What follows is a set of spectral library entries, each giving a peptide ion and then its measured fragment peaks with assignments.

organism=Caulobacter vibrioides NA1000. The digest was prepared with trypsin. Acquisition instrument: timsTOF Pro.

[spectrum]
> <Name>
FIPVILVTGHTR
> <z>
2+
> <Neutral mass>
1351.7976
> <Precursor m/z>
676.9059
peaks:
peak_mz=1092.6539 abundance=100 id=y10
peak_mz=783.4464 abundance=38 id=y7
peak_mz=896.5310 abundance=37 id=y8
peak_mz=670.3622 abundance=35 id=y6
peak_mz=571.2935 abundance=30 id=y5
peak_mz=310.2101 abundance=18 id=internal IPV
peak_mz=1074.6396 abundance=9 id=y10-H2O
peak_mz=995.5993 abundance=9 id=y9
peak_mz=470.2467 abundance=7 id=y4
peak_mz=522.3646 abundance=6 id=internal PVILV
peak_mz=296.1337 abundance=5 id=internal TGH
peak_mz=423.2951 abundance=5 id=internal IPVI
peak_mz=233.1642 abundance=4 id=a2
peak_mz=570.3599 abundance=4 id=b5
peak_mz=811.4133 abundance=4
peak_mz=653.3381 abundance=4 id=y6-NH3
peak_mz=554.2723 abundance=3 id=y5-NH3
peak_mz=395.2988 abundance=3
peak_mz=244.1240 abundance=3
peak_mz=496.2608 abundance=3
peak_mz=995.5649 abundance=3
peak_mz=698.3330 abundance=3
peak_mz=1094.6381 abundance=3
peak_mz=413.2285 abundance=2 id=y3
peak_mz=671.3748 abundance=2
peak_mz=882.4646 abundance=2
peak_mz=669.4315 abundance=2
peak_mz=541.3311 abundance=2
peak_mz=458.2859 abundance=2
peak_mz=623.4155 abundance=2 id=internal PVILVT
peak_mz=1049.6184 abundance=2
peak_mz=413.2173 abundance=2
peak_mz=244.1308 abundance=2
peak_mz=1092.6860 abundance=2
peak_mz=523.3370 abundance=1
peak_mz=683.4490 abundance=1 id=b6
peak_mz=542.3444 abundance=1
peak_mz=653.3600 abundance=1
peak_mz=261.1590 abundance=1 id=b2
peak_mz=775.4490 abundance=1
peak_mz=310.1970 abundance=1
peak_mz=766.4216 abundance=1 id=y7-NH3
peak_mz=511.2596 abundance=1
peak_mz=655.4487 abundance=1
peak_mz=805.4495 abundance=1
peak_mz=276.1656 abundance=1 id=y2
peak_mz=1134.1139 abundance=1
peak_mz=895.5434 abundance=1
peak_mz=498.8027 abundance=1
peak_mz=793.4096 abundance=1
peak_mz=897.5794 abundance=1
Assignment confidence: 99%

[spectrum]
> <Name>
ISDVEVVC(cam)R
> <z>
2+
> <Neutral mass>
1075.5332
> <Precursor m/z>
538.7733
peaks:
peak_mz=963.4553 abundance=100 id=y8
peak_mz=662.3260 abundance=94 id=y5
peak_mz=1076.3779 abundance=78
peak_mz=1059.3661 abundance=58
peak_mz=679.3151 abundance=49
peak_mz=876.4257 abundance=47 id=y7
peak_mz=286.1486 abundance=34
peak_mz=627.3545 abundance=33
peak_mz=1042.3445 abundance=33
peak_mz=815.4245 abundance=32
peak_mz=533.2842 abundance=30 id=y4
peak_mz=373.0823 abundance=30
peak_mz=761.3879 abundance=29 id=y6
peak_mz=359.2029 abundance=26
peak_mz=434.2168 abundance=23 id=y3
peak_mz=401.0743 abundance=23
peak_mz=901.4128 abundance=22
peak_mz=316.1473 abundance=22 id=b3
peak_mz=395.6933 abundance=19
peak_mz=919.4397 abundance=16
peak_mz=387.2192 abundance=15
peak_mz=714.3835 abundance=14
peak_mz=529.1439 abundance=13
peak_mz=513.1255 abundance=13
peak_mz=507.2427 abundance=12
peak_mz=474.7260 abundance=11
peak_mz=631.1910 abundance=11
peak_mz=643.3462 abundance=11
peak_mz=1025.3300 abundance=11
peak_mz=509.6705 abundance=10
peak_mz=419.2064 abundance=10
peak_mz=229.1160 abundance=10
peak_mz=475.2364 abundance=10
peak_mz=333.0612 abundance=9
peak_mz=650.3278 abundance=9
peak_mz=714.3600 abundance=9
peak_mz=460.7281 abundance=9
peak_mz=335.1509 abundance=8 id=y2
peak_mz=733.3378 abundance=8
peak_mz=400.1882 abundance=8
peak_mz=903.2748 abundance=8
peak_mz=340.1299 abundance=8
peak_mz=401.1788 abundance=8
peak_mz=460.2234 abundance=7
peak_mz=790.3856 abundance=7
peak_mz=340.1707 abundance=7
peak_mz=671.3973 abundance=7
peak_mz=774.2382 abundance=7
peak_mz=815.4797 abundance=7
peak_mz=733.3645 abundance=7
peak_mz=869.2309 abundance=7
peak_mz=644.3113 abundance=7 id=y5-H2O
peak_mz=497.0948 abundance=7
peak_mz=522.2593 abundance=7
peak_mz=224.1042 abundance=6
peak_mz=316.6620 abundance=6
peak_mz=432.6353 abundance=6
peak_mz=393.1784 abundance=6
peak_mz=401.6896 abundance=6
peak_mz=1059.5004 abundance=6
peak_mz=381.2069 abundance=6 id=y6²⁺
peak_mz=530.7037 abundance=6
peak_mz=489.2010 abundance=6
peak_mz=660.1810 abundance=6
Assignment confidence: 99%

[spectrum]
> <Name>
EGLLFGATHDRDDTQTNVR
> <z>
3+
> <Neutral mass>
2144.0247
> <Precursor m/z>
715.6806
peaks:
peak_mz=1732.7980 abundance=100 id=y15
peak_mz=2145.0295 abundance=53 id=precursor
peak_mz=1845.8796 abundance=48 id=y16
peak_mz=1585.7295 abundance=46 id=y14
peak_mz=2127.0242 abundance=35
peak_mz=2146.1250 abundance=23
peak_mz=300.1569 abundance=18 id=b3
peak_mz=1946.0216 abundance=14
peak_mz=1845.8899 abundance=12
peak_mz=1734.8124 abundance=11
peak_mz=1528.7159 abundance=11 id=b14
peak_mz=1457.6738 abundance=9 id=y12
peak_mz=1958.9612 abundance=9 id=y17
peak_mz=1356.6215 abundance=8 id=y11
peak_mz=897.4835 abundance=7
peak_mz=697.3935 abundance=6
peak_mz=868.9089 abundance=6
peak_mz=653.9933 abundance=6
peak_mz=1808.9474 abundance=6
peak_mz=532.3108 abundance=5 id=a5
peak_mz=560.3085 abundance=5 id=b5
peak_mz=413.2353 abundance=5 id=b4
peak_mz=680.3262 abundance=5
peak_mz=1282.6382 abundance=5
peak_mz=1715.7715 abundance=5 id=y15-NH3
peak_mz=1569.6981 abundance=5
peak_mz=1827.8765 abundance=4 id=y16-H2O
peak_mz=552.7747 abundance=4 id=y9²⁺
peak_mz=650.3577 abundance=4
peak_mz=395.2311 abundance=4 id=b4-H2O
peak_mz=703.6786 abundance=4
peak_mz=447.2197 abundance=4
peak_mz=385.2436 abundance=4 id=a4
peak_mz=673.9968 abundance=3
peak_mz=384.7196 abundance=3
peak_mz=718.3756 abundance=3
peak_mz=402.2039 abundance=3
peak_mz=543.3031 abundance=3
peak_mz=599.3220 abundance=3 id=b6-H2O
peak_mz=857.9074 abundance=3 id=y15-H2O²⁺
peak_mz=751.4055 abundance=3
peak_mz=610.2864 abundance=3 id=y10²⁺
peak_mz=868.3804 abundance=3
peak_mz=710.3729 abundance=3
peak_mz=449.2424 abundance=3
peak_mz=579.2740 abundance=3
peak_mz=772.3663 abundance=3
peak_mz=718.3920 abundance=3 id=y6
peak_mz=1971.9600 abundance=3
peak_mz=367.2377 abundance=3
peak_mz=670.3123 abundance=3 id=y11-NH3²⁺
peak_mz=658.3243 abundance=2
peak_mz=529.9196 abundance=2
peak_mz=420.2298 abundance=2
peak_mz=821.4402 abundance=2
peak_mz=929.4919 abundance=2
peak_mz=1053.5621 abundance=2
peak_mz=703.0311 abundance=2
peak_mz=845.8922 abundance=2
peak_mz=254.1486 abundance=2
peak_mz=701.3365 abundance=2
peak_mz=708.3611 abundance=2
peak_mz=756.3533 abundance=2
peak_mz=585.8085 abundance=2
Assignment confidence: 99%

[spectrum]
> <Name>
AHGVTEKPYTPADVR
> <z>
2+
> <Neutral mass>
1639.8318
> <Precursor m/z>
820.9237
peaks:
peak_mz=1640.8374 abundance=100 id=precursor
peak_mz=918.4655 abundance=14 id=y8
peak_mz=723.3759 abundance=9 id=b7
peak_mz=274.1862 abundance=9 id=y2
peak_mz=1605.8008 abundance=5
peak_mz=1451.7133 abundance=5
peak_mz=716.8750 abundance=3 id=y13²⁺
peak_mz=365.1918 abundance=3 id=b4
peak_mz=266.1215 abundance=3 id=b3
peak_mz=266.1283 abundance=2
peak_mz=1622.8199 abundance=2
peak_mz=595.2836 abundance=2 id=b6
peak_mz=1119.5413 abundance=2
peak_mz=557.2930 abundance=2
peak_mz=577.2658 abundance=1 id=b6-H2O
peak_mz=337.1957 abundance=1 id=a4
peak_mz=1276.6537 abundance=1 id=y11
peak_mz=1367.6598 abundance=1 id=b13
peak_mz=883.9462 abundance=1
peak_mz=1368.6461 abundance=1
peak_mz=785.3985 abundance=1 id=y14²⁺
peak_mz=591.2789 abundance=1
Assignment confidence: 99%